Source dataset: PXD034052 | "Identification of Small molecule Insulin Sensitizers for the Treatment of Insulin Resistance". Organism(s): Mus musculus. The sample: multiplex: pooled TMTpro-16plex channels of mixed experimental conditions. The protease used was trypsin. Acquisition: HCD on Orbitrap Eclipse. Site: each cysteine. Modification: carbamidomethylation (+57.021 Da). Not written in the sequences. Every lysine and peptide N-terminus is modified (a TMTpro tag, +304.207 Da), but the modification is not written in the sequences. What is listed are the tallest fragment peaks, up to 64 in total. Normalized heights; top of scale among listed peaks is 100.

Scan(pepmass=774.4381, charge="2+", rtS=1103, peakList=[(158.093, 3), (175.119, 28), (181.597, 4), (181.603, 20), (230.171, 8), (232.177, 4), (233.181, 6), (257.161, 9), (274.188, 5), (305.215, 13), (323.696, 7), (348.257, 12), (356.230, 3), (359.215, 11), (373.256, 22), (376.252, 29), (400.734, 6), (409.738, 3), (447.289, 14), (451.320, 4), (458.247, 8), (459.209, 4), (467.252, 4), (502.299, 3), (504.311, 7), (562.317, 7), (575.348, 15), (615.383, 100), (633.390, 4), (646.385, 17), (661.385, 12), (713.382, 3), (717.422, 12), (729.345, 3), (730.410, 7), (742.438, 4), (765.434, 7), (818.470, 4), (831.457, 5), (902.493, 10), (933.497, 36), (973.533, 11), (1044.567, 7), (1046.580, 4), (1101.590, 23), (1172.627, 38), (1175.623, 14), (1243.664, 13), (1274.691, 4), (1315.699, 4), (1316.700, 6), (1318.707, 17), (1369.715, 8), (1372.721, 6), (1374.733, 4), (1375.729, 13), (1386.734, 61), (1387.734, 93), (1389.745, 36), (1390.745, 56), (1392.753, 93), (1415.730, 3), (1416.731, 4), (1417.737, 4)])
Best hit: AAGAAATDLEVVR
How sure: near certain, 99%
Other contenders: nothing close
Elemental formula: C60[13C]7H115N17[15N]2O22; Monoisotopic mass: 1546.8640 Da; Mass error: -1.5 ppm; Matched intensity: 47%; Cleavages seen: 12 of 12; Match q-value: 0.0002; From protein: GPI-anchor transamidase component PIGS (Pigs, Q6PD26); Protein positions: 3-15; Species: Mus musculus; Peptide ends: one end was not made by the enzyme; Order taken from the database: none
Peaks accounted for:
mz,ion
175.119,y1
274.188,y2
373.256,y3
502.299,y4
615.383,y5
730.410,y6
831.457,y7
902.493,y8
973.533,y9
1044.567,y10
1101.590,y11
1172.627,y12
376.252,b1
447.289,b2
504.311,b3
575.348,b4
646.385,b5
717.422,b6
818.470,b7
933.497,b8
1046.580,b9
1175.623,b10
1274.691,b11
158.093,y1-NH3
257.161,y2-NH3
356.230,y3-NH3
713.382,y6-NH3
348.257,a1
765.434,precursor-H2O++
459.209,int TDLE
305.215,intact tag